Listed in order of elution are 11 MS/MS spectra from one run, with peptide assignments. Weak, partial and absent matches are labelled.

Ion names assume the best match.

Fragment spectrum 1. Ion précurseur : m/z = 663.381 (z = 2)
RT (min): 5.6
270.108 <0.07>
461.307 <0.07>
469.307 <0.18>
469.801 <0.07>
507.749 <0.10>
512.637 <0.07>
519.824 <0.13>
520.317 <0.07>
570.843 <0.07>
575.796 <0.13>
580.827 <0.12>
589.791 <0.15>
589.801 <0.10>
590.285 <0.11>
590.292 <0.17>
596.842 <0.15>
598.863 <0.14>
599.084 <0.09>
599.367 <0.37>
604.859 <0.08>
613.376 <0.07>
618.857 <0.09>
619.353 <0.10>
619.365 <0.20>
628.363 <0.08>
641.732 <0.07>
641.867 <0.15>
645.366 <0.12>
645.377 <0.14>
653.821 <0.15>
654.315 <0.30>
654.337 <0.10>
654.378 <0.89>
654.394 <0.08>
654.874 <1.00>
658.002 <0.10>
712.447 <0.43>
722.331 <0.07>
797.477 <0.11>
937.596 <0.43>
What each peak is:
y7+: 712.447
y9+ +PK: 937.596
y9++: 469.307
y10++ +T: 519.824
y12++ +GT: 598.863
b12++: 618.857
b3-H2O+: 270.108
p-H2O++: 654.378
p-NH3++: 654.874
b12++ 13C: 619.353
Top candidate: EGTTPKPKRAAVA
ID confidence: very likely
Also possible: n/a
Molecular formula: C57H100N18O18
Stretches of unproven order: G2-T3, P5-K6, P7-V12

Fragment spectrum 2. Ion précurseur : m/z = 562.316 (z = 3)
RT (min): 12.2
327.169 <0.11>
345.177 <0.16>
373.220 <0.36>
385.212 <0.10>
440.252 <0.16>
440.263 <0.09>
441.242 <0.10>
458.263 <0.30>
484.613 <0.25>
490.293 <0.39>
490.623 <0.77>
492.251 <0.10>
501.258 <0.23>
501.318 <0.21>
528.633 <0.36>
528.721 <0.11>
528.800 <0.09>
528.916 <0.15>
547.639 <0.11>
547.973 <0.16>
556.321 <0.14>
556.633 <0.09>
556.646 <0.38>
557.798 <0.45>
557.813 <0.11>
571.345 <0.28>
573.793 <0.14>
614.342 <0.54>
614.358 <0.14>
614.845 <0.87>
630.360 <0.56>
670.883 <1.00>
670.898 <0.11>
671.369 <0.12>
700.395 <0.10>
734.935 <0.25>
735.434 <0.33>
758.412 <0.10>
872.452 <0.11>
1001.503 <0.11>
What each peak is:
y3+ +PRT: 373.220
y4+ +K: 501.318
y5+ +E: 630.360
y6+ +Q: 758.412
y7+ +N: 872.452
y8+ +E: 1001.503
y8++: 501.258
y9++ +I: 557.798
y10++ +I: 614.342
y11++ +L: 670.883
y12++ +K: 734.935
y12+++: 490.293
y13+++ +D: 528.633
b3+ +TDK: 345.177
b4+ +L: 458.263
b5+ +I: 571.345
y8-H2O++: 492.251
b3-H2O+: 327.169
b4-H2O+: 440.252
b4-NH3+: 441.242
p-NH3+++: 556.633
y12++ 13C: 735.434
Top candidate: TDKLIIENQEKPRT
ID confidence: near certain
Also possible: n/a
Molecular formula: C72H125N21O25
Stretches of unproven order: P12-T14

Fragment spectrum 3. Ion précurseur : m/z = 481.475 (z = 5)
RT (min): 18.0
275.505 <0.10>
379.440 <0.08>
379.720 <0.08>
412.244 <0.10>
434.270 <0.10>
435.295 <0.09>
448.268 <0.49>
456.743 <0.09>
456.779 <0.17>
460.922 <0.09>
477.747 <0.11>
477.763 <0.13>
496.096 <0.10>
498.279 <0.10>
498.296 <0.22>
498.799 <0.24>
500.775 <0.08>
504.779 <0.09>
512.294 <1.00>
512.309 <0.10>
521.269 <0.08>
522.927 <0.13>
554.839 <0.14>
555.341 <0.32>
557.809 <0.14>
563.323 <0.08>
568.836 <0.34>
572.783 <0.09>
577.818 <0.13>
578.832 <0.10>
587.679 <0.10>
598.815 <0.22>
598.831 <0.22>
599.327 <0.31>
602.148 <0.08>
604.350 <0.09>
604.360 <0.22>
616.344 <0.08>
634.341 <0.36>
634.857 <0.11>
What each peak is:
y7++: 412.244
y8++ +M: 477.763
y10++ +LE: 598.831
y11++ +A: 634.341
y12+++ +L: 460.922
b10++: 448.268
b11++ +Q: 512.294
b12++ +L: 568.836
b13++ +A: 604.350
y10++ 13C: 599.327
Top candidate: RALGVRGGGAQLALEMAAGRRRH
ID confidence: very likely
Also possible: n/a
Molecular formula: C99H175N41O27S
Stretches of unproven order: R1-A10, L14-E15, A17-H23

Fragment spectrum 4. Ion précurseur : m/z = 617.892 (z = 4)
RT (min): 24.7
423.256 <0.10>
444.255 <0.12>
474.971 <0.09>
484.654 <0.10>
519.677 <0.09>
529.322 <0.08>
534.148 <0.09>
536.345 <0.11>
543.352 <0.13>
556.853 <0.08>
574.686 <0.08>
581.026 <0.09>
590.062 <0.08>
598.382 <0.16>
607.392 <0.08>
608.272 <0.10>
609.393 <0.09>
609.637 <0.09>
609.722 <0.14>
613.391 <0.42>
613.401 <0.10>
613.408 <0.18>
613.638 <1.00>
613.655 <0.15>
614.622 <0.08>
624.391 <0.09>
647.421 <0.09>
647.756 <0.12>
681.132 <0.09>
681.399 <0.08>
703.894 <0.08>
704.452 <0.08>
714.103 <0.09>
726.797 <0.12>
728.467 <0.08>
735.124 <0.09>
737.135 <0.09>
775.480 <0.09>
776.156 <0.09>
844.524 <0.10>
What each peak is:
y7+: 844.524
y9++ +IK: 543.352
y15+++: 609.722
y16+++ +I: 647.421
y18+++ +KD: 728.467
p-H2O++++: 613.391
p-NH3++++: 613.638
y16+++ 13C: 647.756
Top candidate: ATLKDITRRLKSIKNIQKITK
ID confidence: very likely
Also possible: n/a
Molecular formula: C109H202N34O30
Stretches of unproven order: A1-L3, K4-D5, T7-S12, I13-K14, N15-K21

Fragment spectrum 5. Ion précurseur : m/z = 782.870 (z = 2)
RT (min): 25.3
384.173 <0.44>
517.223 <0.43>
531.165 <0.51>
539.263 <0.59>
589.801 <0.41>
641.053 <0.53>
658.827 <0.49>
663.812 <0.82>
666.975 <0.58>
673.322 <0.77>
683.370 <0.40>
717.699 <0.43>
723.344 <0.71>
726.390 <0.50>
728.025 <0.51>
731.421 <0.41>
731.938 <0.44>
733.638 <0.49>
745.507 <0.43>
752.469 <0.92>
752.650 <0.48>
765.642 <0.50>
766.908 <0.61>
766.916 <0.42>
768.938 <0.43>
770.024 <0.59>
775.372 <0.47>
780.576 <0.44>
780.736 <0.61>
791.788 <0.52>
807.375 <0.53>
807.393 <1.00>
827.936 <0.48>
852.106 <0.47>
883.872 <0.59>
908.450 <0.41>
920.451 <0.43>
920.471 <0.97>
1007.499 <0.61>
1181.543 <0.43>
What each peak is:
y3+ +YTT: 384.173
b7+: 807.375
b8+ +I: 920.471
b9+ +S: 1007.499
b11+ +SS: 1181.543
b13++ +YT: 723.344
b10-NH3++: 539.263
b12-H2O++: 663.812
Top candidate: PAHMLQEISSSYTT
ID confidence: very likely
Also possible: n/a
Molecular formula: C67H105N17O24S
Stretches of unproven order: P1-E7, Y12-T13

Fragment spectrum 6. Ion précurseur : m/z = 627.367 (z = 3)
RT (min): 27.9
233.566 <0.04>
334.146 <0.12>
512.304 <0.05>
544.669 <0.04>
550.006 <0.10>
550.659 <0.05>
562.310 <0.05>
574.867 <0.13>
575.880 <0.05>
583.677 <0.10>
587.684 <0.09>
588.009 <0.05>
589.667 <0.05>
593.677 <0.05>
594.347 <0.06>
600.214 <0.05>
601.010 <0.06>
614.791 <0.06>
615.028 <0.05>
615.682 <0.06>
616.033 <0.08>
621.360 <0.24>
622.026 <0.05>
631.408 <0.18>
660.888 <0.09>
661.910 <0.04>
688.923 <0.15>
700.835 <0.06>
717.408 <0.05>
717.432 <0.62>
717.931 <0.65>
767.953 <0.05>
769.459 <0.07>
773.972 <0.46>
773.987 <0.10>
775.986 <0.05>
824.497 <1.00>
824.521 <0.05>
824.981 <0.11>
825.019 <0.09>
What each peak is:
y9++: 574.867
y10++ +I: 631.408
y11++ +D: 688.923
y12++ +G: 717.432
y13++ +L: 773.972
y14++ +T: 824.497
y15+++ +M: 593.677
b3+ +TMT: 334.146
p-H2O+++: 621.360
y12++ 13C: 717.931
Top candidate: TMTLGDIVYKRVSKRI
ID confidence: very likely
Also possible: n/a
Molecular formula: C83H146N24O23S
Stretches of unproven order: V8-I16

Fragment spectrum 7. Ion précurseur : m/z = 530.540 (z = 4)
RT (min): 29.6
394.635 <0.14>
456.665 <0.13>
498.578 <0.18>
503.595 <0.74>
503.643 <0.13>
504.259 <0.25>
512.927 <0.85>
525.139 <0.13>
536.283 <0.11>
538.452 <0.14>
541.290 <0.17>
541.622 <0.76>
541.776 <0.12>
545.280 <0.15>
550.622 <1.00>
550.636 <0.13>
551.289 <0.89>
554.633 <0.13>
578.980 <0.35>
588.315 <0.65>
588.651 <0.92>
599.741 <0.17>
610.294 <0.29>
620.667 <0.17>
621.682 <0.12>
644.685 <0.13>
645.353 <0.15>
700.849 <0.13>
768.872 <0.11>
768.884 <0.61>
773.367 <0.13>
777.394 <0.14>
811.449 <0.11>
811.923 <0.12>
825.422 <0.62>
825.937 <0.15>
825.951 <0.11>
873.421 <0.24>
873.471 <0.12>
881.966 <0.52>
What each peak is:
b5+: 610.294
b6+ +Y: 773.367
b13++: 768.884
b13+++: 512.927
b14++ +L: 825.422
b14+++: 550.622
b15++ +I: 881.966
b15+++: 588.315
b16+++ +P: 620.667
b15+++ 13C: 588.651
Top candidate: [Acetyl]-SSKQHYVKLNDGHLIPALG
ID confidence: very likely
Also possible: n/a
Molecular formula: C95H151N27O28
Stretches of unproven order: S1-H5, V7-H13, A17-G19

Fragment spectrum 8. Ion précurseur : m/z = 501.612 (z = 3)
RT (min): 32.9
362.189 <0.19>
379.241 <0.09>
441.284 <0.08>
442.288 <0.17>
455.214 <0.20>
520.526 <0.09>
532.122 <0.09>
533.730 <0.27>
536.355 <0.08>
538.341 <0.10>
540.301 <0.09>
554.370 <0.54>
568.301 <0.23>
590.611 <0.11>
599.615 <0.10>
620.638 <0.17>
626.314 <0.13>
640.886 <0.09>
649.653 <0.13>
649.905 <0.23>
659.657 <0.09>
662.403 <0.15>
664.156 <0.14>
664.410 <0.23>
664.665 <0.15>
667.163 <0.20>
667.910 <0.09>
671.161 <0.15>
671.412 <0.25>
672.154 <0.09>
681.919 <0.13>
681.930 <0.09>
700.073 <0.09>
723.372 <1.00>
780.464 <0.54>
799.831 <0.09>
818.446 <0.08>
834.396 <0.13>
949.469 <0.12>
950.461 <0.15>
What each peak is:
y5+: 626.314
y6+ +P: 723.372
y6++: 362.189
y8+ +PE: 949.469
b4+: 441.284
b5+ +L: 554.370
b7+ +PE: 780.464
y7-H2O+: 834.396
b5-H2O+: 536.355
EPDL internal: 455.214
PDLEI internal: 568.301
Top candidate: KALQLPEPDLEIH
ID confidence: very likely
Also possible: n/a
Molecular formula: C68H111N17O21
Stretches of unproven order: K1-Q4, P6-E7, D9-H13

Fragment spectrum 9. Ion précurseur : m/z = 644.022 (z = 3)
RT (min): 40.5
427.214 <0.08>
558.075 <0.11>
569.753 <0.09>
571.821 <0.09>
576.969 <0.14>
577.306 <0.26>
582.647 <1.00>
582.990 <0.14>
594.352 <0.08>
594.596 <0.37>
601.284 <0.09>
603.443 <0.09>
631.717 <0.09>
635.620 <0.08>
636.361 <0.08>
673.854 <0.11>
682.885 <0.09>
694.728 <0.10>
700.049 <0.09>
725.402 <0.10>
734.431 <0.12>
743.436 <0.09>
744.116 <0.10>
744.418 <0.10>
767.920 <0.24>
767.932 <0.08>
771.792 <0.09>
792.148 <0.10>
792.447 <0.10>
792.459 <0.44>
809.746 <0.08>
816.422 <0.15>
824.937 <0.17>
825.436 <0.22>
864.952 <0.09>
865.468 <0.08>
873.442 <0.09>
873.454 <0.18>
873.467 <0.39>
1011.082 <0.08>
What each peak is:
y13++: 767.920
y14++ +N: 824.937
y15++ +P: 873.467
y15+++: 582.647
y11-H2O++: 673.854
y14-NH3++: 816.422
y15-NH3++: 864.952
y14++ 13C: 825.436
Top candidate: ALPNGLDVTFEVTELRR
ID confidence: toss-up
Also possible: n/a

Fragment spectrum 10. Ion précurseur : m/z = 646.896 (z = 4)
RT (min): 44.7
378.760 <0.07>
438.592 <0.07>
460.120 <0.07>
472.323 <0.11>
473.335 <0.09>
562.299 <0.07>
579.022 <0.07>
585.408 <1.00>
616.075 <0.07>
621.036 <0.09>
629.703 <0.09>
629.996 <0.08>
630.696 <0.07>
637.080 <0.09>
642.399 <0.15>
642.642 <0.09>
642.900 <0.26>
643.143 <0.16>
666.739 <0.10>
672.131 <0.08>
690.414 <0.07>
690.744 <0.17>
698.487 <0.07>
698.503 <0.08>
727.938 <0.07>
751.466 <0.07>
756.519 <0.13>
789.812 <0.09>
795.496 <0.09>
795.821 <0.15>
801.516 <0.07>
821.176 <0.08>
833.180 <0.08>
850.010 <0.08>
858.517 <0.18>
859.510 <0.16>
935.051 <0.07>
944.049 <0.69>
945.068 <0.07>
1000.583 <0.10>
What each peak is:
y4+: 472.323
y5+ +I: 585.408
y6+ +I: 698.487
y17++: 945.068
y22+++: 795.496
y23+++ +L: 833.180
b16++: 858.517
b18++ +NG: 944.049
b18+++: 629.703
b19++ +I: 1000.583
b16-NH3++: 850.010
b18-H2O++: 935.051
p-H2O++++: 642.399
p-NH3++++: 642.642
Top candidate: SLALLPTKRHLLLGSDNGIIRLLA
ID confidence: very likely
Also possible: n/a
Molecular formula: C117H206N34O31
Stretches of unproven order: A3-T7, K8-D16, N17-G18, R21-A24

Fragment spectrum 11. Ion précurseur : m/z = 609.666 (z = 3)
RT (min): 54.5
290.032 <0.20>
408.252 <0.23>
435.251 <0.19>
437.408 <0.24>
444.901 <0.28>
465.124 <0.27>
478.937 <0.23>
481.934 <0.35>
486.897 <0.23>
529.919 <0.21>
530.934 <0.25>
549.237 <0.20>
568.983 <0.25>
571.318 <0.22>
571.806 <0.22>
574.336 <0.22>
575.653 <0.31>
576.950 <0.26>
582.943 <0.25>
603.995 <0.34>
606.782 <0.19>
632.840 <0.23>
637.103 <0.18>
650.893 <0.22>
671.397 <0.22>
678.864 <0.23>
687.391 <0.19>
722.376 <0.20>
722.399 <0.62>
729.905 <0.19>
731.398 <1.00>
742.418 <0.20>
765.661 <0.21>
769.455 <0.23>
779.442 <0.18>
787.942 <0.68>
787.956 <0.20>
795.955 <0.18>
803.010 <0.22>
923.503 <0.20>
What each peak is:
b13++: 731.398
b14++ +L: 787.942
b8-NH3++: 435.251
b12-H2O++: 678.864
b13-H2O++: 722.399
b14-NH3++: 779.442
p-NH3+++: 603.995
Top candidate: KRNSSLTVPMFLSLFS
ID confidence: toss-up
Also possible: n/a

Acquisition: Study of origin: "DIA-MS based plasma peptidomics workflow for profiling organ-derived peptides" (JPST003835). Sample: Mus musculus. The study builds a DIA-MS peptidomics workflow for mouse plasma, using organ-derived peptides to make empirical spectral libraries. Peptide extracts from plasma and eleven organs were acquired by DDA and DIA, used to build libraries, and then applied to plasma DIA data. Sample conditions: material: liver; extract: endogenous peptide extract. The peptides were not produced by a protease digestion step. Which instrument? timsTOF HT.